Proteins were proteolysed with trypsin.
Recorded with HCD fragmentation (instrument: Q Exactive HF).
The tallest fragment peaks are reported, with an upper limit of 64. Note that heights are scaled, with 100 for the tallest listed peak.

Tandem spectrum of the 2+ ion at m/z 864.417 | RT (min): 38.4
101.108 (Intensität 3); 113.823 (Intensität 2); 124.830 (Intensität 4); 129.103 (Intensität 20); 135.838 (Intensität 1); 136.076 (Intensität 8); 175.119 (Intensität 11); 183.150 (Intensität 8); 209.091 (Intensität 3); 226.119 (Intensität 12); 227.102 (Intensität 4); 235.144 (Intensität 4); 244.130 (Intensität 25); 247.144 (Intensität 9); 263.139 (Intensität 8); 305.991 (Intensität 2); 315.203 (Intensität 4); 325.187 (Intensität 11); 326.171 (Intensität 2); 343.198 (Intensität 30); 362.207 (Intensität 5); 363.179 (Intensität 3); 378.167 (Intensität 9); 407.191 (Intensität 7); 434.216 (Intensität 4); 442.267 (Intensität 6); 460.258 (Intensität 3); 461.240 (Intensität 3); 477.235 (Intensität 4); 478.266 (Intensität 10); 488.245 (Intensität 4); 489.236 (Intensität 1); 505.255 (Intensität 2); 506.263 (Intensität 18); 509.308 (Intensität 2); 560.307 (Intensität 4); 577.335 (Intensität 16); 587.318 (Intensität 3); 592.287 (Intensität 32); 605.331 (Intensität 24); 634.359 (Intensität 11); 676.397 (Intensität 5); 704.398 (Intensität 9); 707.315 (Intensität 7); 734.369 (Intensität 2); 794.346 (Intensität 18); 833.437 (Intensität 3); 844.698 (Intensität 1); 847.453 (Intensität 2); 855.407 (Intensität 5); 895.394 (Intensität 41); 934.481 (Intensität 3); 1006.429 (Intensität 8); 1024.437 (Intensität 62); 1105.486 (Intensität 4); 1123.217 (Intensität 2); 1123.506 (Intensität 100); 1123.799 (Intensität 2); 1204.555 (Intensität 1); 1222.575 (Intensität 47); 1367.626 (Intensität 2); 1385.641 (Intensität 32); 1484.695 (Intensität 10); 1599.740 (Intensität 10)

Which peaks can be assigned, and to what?
175.119 → y1
363.179 → y3
434.216 → y4
505.255 → y5
592.287 → y6
707.315 → y7
794.346 → y8
895.394 → y9
1024.437 → y10
1123.506 → y11
1222.575 → y12
1385.641 → y13
1484.695 → y14
1599.740 → y15
244.130 → b2
343.198 → b3
506.263 → b4
605.331 → b5
704.398 → b6
833.437 → b7
934.481 → b8
1006.429 → y10-H2O
1105.486 → y11-H2O
1204.555 → y12-H2O
1367.626 → y13-H2O
226.119 → b2-H2O
227.102 → b2-NH3
325.187 → b3-H2O
326.171 → b3-NH3
489.236 → b4-NH3
587.318 → b5-H2O
101.108 → a1
315.203 → a3
478.266 → a4
577.335 → a5
855.407 → precursor-H2O(2+)
235.144 → int VY-CO
263.139 → int VY
362.207 → int VYV
378.167 → int DVY
477.235 → int DVYV
136.076 → Y immonium

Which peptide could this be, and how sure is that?
KDVYVVETSDSAAGMR
Match confidence: almost certain

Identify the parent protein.
Glycine reductase complex component B gamma subunit (Selenocysteine) (grdB, Q185M3), residues 130 to 145.

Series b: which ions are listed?
b2, b3, b4, b5, b6, b7 and b8.